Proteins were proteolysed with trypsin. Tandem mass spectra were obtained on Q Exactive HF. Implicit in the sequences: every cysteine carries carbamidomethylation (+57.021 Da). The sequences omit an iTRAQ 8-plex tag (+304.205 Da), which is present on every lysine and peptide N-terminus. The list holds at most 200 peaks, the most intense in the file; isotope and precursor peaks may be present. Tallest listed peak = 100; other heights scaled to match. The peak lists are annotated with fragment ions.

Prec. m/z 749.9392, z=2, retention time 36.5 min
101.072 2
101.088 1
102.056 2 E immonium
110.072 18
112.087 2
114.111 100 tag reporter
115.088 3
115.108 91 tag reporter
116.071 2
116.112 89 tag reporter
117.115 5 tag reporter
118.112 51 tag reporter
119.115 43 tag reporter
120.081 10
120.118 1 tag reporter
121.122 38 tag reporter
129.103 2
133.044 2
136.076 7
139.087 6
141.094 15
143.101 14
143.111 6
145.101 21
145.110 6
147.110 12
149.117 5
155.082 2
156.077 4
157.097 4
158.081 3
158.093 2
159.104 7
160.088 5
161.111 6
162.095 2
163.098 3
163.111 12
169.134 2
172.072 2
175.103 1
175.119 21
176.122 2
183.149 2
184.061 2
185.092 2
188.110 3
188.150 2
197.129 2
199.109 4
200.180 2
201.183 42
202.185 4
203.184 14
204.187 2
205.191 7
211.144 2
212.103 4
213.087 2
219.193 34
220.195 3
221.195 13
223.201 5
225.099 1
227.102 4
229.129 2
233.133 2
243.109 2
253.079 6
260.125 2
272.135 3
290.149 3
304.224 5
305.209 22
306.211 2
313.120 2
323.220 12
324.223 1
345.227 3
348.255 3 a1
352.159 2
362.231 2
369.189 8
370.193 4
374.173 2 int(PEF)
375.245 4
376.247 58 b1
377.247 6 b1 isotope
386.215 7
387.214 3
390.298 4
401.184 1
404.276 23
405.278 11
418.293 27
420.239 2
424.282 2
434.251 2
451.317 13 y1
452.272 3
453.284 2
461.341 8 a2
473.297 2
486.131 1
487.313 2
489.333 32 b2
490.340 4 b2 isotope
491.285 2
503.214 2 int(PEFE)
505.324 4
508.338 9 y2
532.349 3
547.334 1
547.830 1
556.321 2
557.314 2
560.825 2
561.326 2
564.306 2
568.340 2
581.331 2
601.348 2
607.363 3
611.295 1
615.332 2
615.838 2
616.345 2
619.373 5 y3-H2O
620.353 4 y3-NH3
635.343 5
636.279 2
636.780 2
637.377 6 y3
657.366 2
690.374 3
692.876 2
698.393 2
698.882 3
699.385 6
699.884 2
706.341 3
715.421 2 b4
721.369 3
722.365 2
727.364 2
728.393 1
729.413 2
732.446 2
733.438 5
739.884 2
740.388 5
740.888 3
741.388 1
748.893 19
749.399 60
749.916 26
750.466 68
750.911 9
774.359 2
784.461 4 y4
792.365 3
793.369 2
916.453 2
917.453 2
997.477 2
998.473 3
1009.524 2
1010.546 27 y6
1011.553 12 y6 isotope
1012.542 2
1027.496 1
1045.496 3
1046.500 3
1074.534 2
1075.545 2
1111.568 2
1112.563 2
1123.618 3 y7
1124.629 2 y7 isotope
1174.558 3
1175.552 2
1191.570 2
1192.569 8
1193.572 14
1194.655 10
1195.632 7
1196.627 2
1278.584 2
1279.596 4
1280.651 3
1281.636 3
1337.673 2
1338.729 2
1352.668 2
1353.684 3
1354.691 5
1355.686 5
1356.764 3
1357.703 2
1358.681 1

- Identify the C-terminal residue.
  That is lysine (K).

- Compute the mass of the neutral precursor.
  The neutral mass is 1497.864 Da, from (m/z − 1.00728) × 2.

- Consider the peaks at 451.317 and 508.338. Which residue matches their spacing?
  The gap amounts to 57.021; the matching residue is glycine (G) at residue mass 57.021.

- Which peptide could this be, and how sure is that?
  1) AIPEFEGK [high, 99%]

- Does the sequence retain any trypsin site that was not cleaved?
  Missed cleavages: none.